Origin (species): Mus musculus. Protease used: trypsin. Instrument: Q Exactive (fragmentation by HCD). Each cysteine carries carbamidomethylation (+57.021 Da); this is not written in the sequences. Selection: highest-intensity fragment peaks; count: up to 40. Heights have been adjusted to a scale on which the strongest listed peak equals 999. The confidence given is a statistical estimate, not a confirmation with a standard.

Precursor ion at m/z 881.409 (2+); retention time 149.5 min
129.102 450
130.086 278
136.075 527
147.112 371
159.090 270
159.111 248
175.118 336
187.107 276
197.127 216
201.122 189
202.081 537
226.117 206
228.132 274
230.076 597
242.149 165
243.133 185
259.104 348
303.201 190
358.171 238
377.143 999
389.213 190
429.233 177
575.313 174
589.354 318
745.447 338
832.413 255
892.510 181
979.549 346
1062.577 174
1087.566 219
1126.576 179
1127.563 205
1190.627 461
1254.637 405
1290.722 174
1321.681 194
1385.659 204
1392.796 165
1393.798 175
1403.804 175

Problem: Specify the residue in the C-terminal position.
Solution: K = lysine.

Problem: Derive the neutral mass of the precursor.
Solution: By the relation M = (m/z − 1.00728) × 2, M is 1760.803 Da.

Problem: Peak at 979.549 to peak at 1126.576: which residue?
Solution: Delta = 147.027; match: methionine (M) with oxidation (residue mass 147.035).

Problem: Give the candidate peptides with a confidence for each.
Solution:
1. NDFMGAM[Oxidation]SFGVSELLK	near certain

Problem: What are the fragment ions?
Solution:
129.10: y1-H2O
130.09: y1-NH3
147.11: y1
159.11: int VS-CO
187.11: int VS
202.08: a2
230.08: b2
243.13: int EL
377.14: b3
429.23: int VSEL
589.35: y5
745.45: y7
892.51: y8
979.55: y9
1062.58: y10-CH4SO
1126.58: y10
1254.64: y12
1321.68: y13-CH4SO

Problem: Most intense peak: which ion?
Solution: The peak at m/z 377.143 is assigned to b3, which represents the first 3 residues (NDF), charge 1+.

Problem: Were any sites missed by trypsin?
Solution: Missed sites: 0.

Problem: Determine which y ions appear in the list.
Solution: y1, y5, y7, y8, y9, y10 and y12.

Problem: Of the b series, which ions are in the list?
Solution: b2 and b3.